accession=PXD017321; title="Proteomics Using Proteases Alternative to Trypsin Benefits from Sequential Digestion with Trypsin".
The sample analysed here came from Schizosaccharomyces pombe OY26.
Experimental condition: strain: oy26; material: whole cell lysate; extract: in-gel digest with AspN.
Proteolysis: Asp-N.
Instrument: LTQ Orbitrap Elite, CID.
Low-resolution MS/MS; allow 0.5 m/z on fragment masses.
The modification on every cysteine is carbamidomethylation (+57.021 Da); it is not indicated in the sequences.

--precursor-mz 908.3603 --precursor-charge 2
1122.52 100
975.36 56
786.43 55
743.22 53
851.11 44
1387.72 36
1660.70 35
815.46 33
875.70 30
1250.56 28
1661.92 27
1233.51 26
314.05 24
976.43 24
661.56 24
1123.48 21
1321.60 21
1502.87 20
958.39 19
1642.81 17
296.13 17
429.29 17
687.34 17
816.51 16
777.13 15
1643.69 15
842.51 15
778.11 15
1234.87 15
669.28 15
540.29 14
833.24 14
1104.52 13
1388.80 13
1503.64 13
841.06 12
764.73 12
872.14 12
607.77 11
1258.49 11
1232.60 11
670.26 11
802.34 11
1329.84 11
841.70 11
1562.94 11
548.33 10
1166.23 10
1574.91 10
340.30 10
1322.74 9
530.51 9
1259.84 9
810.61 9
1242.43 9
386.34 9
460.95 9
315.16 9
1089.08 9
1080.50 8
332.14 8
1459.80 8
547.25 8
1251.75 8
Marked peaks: 429.29 y4; 687.34 y6; 815.46 y7; 975.36 y8; 1122.52 y9; 1250.56 y10; 1321.60 y11; 661.56 y11++; 743.22 y12++; 786.43 y13++; 851.11 y14++; 332.14 b3; 1258.49 b10; 1387.72 b11; 1660.70 b14; 540.29 y5-H2O; 669.28 y6-H2O; 958.39 y8-NH3; 1104.52 y9-H2O; 1232.60 y10-H2O; 1233.51 y10-NH3; 548.33 b5-H2O; 816.51 y7 isotope; 976.43 y8 isotope; 1123.48 y9 isotope; 1251.75 y10 isotope; 1322.74 y11 isotope; 1388.80 b11 isotope
Peptide: DESYAQFCKEEDASH [0.99]
Calculated monoisotopic mass: 1814.7054 Da
Mass error: +0.4 ppm
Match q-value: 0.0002
Protein: Putative glycine cleavage system H protein, mitochondrial (gcv3, Q9HDV9)
Taxon: Schizosaccharomyces pombe
Observed mass: 1814.706 Da
Order taken from the database: D12-S14